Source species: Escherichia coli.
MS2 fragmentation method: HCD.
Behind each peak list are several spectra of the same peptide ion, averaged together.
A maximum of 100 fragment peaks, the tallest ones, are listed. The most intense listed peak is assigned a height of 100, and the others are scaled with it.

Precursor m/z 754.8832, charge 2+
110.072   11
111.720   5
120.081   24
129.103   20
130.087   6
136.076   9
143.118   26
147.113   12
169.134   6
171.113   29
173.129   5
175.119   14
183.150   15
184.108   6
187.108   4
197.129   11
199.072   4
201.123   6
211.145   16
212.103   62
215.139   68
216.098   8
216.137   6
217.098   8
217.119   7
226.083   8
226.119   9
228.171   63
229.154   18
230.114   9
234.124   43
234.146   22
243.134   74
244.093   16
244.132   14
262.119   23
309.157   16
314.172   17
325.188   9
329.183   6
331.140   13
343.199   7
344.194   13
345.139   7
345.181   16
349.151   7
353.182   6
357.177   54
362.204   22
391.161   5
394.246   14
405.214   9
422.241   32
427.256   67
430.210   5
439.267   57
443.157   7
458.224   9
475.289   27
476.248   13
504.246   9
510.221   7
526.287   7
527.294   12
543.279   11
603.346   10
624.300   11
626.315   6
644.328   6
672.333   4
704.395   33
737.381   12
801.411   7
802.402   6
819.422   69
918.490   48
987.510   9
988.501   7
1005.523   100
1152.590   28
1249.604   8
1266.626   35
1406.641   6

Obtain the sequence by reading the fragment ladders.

The 2+ precursor ion, m/z 754.8832, has neutral mass 1507.752 Da.

With water plus a proton (19.018) as the starting point, the y ladder from the C-terminus reads:
y1 147.113: +128.095 = K
y2 234.146: +87.033 = S
y3 362.204: +128.058 = Q
y4 475.289: +113.085 = L/I
y5 603.346: +128.057 = Q
y6 704.395: +101.049 = T
y7 819.422: +115.027 = D
y8 918.490: +99.068 = V
y9 1005.523: +87.033 = S
y10 1152.590: +147.067 = F
y11 1266.626: +114.036 = N
Last y -> MH+ (whole peptide): 242.13 = a gap that fits E + L/I, or K + N (order open)

b series, reading in from the N-terminus, initial value a proton (1.007):
b2 243.134: +242.127 = a gap that fits E + L/I, or K + N (order open)
b3 357.177: +114.043 = N
b4 504.246: +147.069 = F

That gives [242.127 Da]NFSVDTQLQSK; these steps do not settle the rest. Leu and Ile weigh the same, so both are written L.

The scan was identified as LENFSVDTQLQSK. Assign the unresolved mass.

The gap of 242.127 is LE, calculated 242.127.
The peptide's calculated mass is 1507.752 Da.

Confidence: 99%
Peak annotations:
m/z 147.113: y1
m/z 234.146: y2
m/z 362.204: y3
m/z 475.289: y4
m/z 603.346: y5
m/z 704.395: y6
m/z 819.422: y7
m/z 918.490: y8
m/z 1005.523: y9
m/z 1152.590: y10
m/z 1266.626: y11
m/z 243.134: b2
m/z 357.177: b3
m/z 504.246: b4
m/z 129.103: y1-H2O
m/z 130.087: y1-NH3
m/z 216.137: y2-H2O
m/z 217.119: y2-NH3
m/z 344.194: y3-H2O
m/z 345.181: y3-NH3
m/z 801.411: y7-H2O
m/z 802.402: y7-NH3
m/z 987.510: y9-H2O
m/z 988.501: y9-NH3
m/z 1249.604: y11-NH3
m/z 672.333: b6-H2O
m/z 215.139: a2
m/z 329.183: a3
m/z 476.248: a4
m/z 187.108: internal SV
m/z 212.103: internal TQ-H2O
m/z 216.098: internal QS
m/z 226.083: internal EN-H2O
m/z 230.114: internal TQ
m/z 234.124: internal NF-CO
m/z 244.093: internal EN
m/z 262.119: internal NF
m/z 325.188: internal TQL-H2O
m/z 331.140: internal NFS-H2O
m/z 343.199: internal TQL
m/z 345.139: internal DTQ
m/z 349.151: internal NFS
m/z 391.161: internal ENF
m/z 458.224: internal DTQL
m/z 120.081: immonium F